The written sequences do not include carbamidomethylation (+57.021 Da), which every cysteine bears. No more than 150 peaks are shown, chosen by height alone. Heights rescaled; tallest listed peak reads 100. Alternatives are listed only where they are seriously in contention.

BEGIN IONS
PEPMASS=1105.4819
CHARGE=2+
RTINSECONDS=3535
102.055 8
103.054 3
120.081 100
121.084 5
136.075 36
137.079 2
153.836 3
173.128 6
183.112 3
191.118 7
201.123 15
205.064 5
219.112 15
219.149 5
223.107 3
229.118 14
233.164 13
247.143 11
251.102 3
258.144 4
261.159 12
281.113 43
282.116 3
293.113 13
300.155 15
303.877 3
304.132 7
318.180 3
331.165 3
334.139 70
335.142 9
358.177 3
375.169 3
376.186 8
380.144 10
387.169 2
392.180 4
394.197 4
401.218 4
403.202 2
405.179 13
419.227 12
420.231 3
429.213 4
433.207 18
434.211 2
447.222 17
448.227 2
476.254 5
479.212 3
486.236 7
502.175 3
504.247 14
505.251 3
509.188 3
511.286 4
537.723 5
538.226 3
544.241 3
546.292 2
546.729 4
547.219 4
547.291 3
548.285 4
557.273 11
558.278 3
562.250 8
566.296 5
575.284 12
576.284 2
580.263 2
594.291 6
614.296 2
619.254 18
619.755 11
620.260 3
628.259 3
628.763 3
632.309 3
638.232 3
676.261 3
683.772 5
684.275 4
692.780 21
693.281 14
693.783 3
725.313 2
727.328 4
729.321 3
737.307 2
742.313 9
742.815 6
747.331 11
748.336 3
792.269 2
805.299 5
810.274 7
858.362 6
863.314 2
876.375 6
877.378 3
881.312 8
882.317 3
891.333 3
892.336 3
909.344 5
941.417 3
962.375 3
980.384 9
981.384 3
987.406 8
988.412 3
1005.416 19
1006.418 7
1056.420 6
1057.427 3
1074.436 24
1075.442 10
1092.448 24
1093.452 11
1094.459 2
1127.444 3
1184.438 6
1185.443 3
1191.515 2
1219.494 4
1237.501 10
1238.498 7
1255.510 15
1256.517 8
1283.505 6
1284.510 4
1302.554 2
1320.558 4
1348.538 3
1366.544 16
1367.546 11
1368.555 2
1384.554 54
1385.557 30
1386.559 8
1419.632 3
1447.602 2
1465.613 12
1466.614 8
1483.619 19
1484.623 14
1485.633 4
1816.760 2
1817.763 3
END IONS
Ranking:
#1 TVGM[+15.9949]VAGDEESYEVFADLFD [0.99]
Calculated monoisotopic mass: 2208.9409 Da
Explained intensity: 78%
Bonds covered: 16 of 19
Source protein: Creatine kinase S-type, mitochondrial (CKMT2, P17540)
Residues: 105-124
Taxon: Homo sapiens
Cleavage: one end was not made by the enzyme
Order not shown by the fragments: T1-V2, A16-D17, F19-D20
Matched peaks: y2 281.113 | y3 394.197 | y5 580.263 | y6 727.328 | b2 201.123 | b3 258.144 | b4 405.179 | b5 504.247 | b6 575.284 | b7 632.309 | b8 747.331 | b9 876.375 | b10 1005.416 | b11 1092.448 | b12 1255.510 | b13 1384.554 | b14 1483.619 | b17 1816.760 | y3-H2O 376.186 | y5-H2O 562.250 | b2-H2O 183.112 | b4-H2O 387.169 | b5-H2O 486.236 | b6-CH4SO 511.286 | b6-H2O 557.273 | b7-H2O 614.296 | b8-H2O 729.321 | b9-H2O 858.362 | b10-CH4SO 941.417 | b10-H2O 987.406 | b11-H2O 1074.436 | b12-CH4SO 1191.515 | b12-H2O 1237.501 | b13-CH4SO 1320.558 | b13-H2O 1366.544 | b14-CH4SO 1419.632 | b14-H2O 1465.613 | a2 173.128 | a5 476.254 | a6 547.291 | FA-CO internal 191.118 | GM[+15.9949] internal 205.064 | FA internal 219.112 | VF-CO internal 219.149 | SY-CO internal 223.107 | EV internal 229.118 | LF-CO internal 233.164 | VF internal 247.143 | SY internal 251.102 | LF internal 261.159 | YE internal 293.113 | ADL internal 300.155 | VGM[+15.9949] internal 304.132 | VFA internal 318.180 | FAD internal 334.139 | GM[+15.9949]VA internal 375.169 | ESY internal 380.144 | YEV internal 392.180 | VGM[+15.9949]V internal 403.202 | VFAD internal 433.207 | EVFA internal 447.222 | SYEV internal 479.212 | EESY internal 509.188 | Imm-E 102.055 | Imm-F 120.081 | Imm-Y 136.075 | Imm-F iso1 121.084 | Imm-Y iso1 137.079 | y2 iso1 282.116 | FAD internal iso1 335.142 | VFAD internal iso1 434.211 | EVFA internal iso1 448.227 | b5 iso1 505.251 | b6-H2O iso1 558.278 | b6 iso1 576.284 | b8 iso1 748.336 | b9 iso1 877.378 | b10-H2O iso1 988.412 | b10 iso1 1006.418 | b11-H2O iso1 1075.442 | b11 iso1 1093.452 | b11 iso2 1094.459 | b12-H2O iso1 1238.498 | b12 iso1 1256.517 | b13-H2O iso1 1367.546 | b13-H2O iso2 1368.555 | b13 iso1 1385.557 | b13 iso2 1386.559 | b14-H2O iso1 1466.614 | b14 iso1 1484.623 | b14 iso2 1485.633 | b17 iso1 1817.763

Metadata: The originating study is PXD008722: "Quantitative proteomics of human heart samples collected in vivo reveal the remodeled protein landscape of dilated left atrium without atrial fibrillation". Source species: Homo sapiens. Sample details: material: right atrium biopsy; clinical group: mitral valve regurgitation; fraction: 2. Proteolysis: trypsin. Instrument: Q Exactive, HCD.